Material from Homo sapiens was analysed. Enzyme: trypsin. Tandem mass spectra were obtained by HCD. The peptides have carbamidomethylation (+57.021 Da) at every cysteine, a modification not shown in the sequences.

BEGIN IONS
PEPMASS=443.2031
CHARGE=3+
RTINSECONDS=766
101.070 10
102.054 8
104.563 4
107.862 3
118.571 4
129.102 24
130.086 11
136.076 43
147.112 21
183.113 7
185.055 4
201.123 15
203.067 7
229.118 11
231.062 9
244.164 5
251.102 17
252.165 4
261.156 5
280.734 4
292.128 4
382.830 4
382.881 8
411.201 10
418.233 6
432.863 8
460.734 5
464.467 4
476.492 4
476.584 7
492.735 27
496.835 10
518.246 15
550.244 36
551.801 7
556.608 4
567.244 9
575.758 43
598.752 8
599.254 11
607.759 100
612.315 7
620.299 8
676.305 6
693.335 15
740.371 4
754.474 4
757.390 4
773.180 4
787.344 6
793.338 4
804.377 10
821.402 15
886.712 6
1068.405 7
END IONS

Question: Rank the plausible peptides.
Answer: LDDYQERM[Oxidation]NK
Reliability: 99%

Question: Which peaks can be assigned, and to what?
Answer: 101.070 [imm Q]; 102.054 [imm E]; 129.102 [y1-H2O]; 130.086 [y1-NH3]; 136.076 [imm Y]; 147.112 [y1]; 201.123 [a2]; 203.067 [internal-DD-CO]; 229.118 [b2]; 231.062 [internal-DD]; 261.156 [y2]; 292.128 [internal-YQ]; 411.201 [y6²⁺]; 460.734 [y7-CH4SO²⁺]; 492.735 [y7²⁺]; 518.246 [y8-CH4SO²⁺]; 550.244 [y8²⁺]; 575.758 [y9-CH4SO²⁺]; 598.752 [y9-H2O²⁺]; 599.254 [y9-NH3²⁺]; 607.759 [y9²⁺]; 676.305 [y5-NH3]; 693.335 [y5]; 757.390 [y6-CH4SO]; 804.377 [y6-NH3]; 821.402 [y6]

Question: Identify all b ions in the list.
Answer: b2.

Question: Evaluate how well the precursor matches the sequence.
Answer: Using the theoretical m/z of 443.2031, one obtains an error of 0.0 ppm.

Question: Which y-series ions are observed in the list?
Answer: y1, y2, y5, y6, y7, y8 and y9.

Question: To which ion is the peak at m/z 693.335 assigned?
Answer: The peak at m/z 693.335 is the ion y5, which here means the last 5 residues (ERMNK), charge 1+.